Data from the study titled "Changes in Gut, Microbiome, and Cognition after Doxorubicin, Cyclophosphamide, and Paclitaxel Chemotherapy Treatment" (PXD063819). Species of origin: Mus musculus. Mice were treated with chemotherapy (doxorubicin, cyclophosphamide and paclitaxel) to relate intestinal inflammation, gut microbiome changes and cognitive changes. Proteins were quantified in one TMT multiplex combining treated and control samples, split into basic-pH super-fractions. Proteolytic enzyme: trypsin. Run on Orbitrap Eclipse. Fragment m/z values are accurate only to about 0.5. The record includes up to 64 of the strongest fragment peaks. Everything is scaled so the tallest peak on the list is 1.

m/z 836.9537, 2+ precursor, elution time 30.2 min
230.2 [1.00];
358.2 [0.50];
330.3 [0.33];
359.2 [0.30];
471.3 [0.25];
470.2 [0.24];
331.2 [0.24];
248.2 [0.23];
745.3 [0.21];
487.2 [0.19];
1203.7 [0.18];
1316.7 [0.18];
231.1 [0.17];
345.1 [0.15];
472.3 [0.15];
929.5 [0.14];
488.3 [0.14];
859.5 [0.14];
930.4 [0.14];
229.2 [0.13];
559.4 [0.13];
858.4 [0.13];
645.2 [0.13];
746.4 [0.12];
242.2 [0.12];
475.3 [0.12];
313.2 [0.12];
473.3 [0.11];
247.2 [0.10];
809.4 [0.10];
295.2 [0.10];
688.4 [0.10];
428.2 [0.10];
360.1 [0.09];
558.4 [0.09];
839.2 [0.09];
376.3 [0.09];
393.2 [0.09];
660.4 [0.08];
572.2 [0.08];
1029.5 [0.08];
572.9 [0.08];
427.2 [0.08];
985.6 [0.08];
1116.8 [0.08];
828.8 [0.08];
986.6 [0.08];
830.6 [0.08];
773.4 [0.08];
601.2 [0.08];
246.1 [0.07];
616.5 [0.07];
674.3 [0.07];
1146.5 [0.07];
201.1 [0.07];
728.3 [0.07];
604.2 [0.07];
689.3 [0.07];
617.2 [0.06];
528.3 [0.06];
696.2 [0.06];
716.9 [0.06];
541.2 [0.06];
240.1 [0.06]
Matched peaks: y2 (246.1), y5 (487.2), y6 (558.4), y7 (645.2), y11 (985.6), b1 (358.2), b2 (471.3), b3 (528.3), b4 (688.4), b5 (745.3), b6 (858.4), b7 (929.5), y5-NH3 (470.2), y6-NH3 (541.2), b5-NH3 (728.3), a1 (330.3), a4 (660.4), b5 iso1 (746.4)
Best candidate: (tmt)-QLGC(cam)GLAVSAPGSAR
Reliability: 0.99
Alternatives: nothing close
Formula: C67[13C]4H122N21[15N]O22S; Calculated monoisotopic mass: 1671.8929 Da; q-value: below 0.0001; Protein: Scavenger receptor cysteine-rich domain-containing protein DMBT1 (Dmbt1, Q60997)